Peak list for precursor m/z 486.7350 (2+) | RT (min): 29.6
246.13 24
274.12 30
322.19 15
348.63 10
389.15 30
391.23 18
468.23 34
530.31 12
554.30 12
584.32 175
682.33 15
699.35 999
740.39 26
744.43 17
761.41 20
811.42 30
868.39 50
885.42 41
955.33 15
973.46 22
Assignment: SWDVYFR
Reliability: 0.99
Alternative assignments: -
Mods: none; Molecular formula: C47H61N11O12; Calculated mass: 971.4501 Da; Share of listed intensity explained: 86%; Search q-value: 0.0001; Precursor neutral mass: 971.455 Da; Residues the ladder does not order: V4-Y5, F6-R7
Fragment assignments:
246.13: a2
274.12: b2
322.19: y2
389.15: b3
468.23: y3-NH3
584.32: y4
682.33: y5-NH3
699.35: y5
885.42: y6

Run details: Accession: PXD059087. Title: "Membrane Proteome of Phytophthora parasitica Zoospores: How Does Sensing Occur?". Sample: Phytophthora nicotianae. Recorded for this sample: material: zoospore flagella membrane fraction; time: zoospore stage; medium: V8 liquid medium, then 2% water agar for 7 days, zoospores released in water; extract: membrane-enriched (Mem-PER), SDS-PAGE gel band in-gel tryptic digest. Peptides were produced with trypsin as the protease. The instrument was timsTOF Pro.